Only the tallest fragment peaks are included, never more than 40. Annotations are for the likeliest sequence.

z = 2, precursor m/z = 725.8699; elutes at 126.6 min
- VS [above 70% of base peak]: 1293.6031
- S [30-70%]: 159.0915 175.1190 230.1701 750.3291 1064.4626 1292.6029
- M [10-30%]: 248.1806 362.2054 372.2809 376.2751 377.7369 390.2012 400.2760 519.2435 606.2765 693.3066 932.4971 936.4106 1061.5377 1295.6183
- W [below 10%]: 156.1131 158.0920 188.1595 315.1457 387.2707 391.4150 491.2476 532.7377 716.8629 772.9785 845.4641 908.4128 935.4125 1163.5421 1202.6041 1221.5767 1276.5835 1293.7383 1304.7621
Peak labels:
- 230.1701: cleaved tag
- 175.1190: y1
- 750.3291: b5
- 1064.4626: b7
- 159.0915: immonium W
- 362.2054: a1
- 936.4106: b6
- 1061.5377: y9
- 390.2012: b1
- 932.4971: y8
- 693.3066: b4
- 606.2765: b3
- 519.2435: b2
- 845.4641: y7
- 908.4128: a6
- 491.2476: a2
- 315.1457: WQ internal
- 1163.5421: b8
- 716.8629: p-18(2+)
- 387.2707: y3
- 158.0920: y1-17
Shortlist:
1. (+229.16)-C(+57.02)ESSGWQVIR	very strong, 99%
Formula: C59[13C]4H100N17[15N]O19S
Precursor error: +1.0 ppm
Intensity explained: 58%
Cleavages seen: 9 of 9
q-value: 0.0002
From protein: Adhesion G-protein coupled receptor F1 (ADGRF1, Q5T601)
Position in protein: 287-296
Measured neutral mass: 1449.725 Da
Stretches of unproven order: none

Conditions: Organism: Homo sapiens. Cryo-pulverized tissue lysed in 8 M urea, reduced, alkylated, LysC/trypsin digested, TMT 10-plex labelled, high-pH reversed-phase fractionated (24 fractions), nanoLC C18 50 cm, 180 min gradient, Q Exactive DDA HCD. Experimental condition: material: lung tissue; clinical group: never-smoker lung adenocarcinoma without EGFR or ALK alteration; extract: tryptic peptides, high-pH reversed-phase fraction, global proteome; fraction: 10. Digested with trypsin. Mass spectrometer: Q Exactive. Fragmentation method: HCD.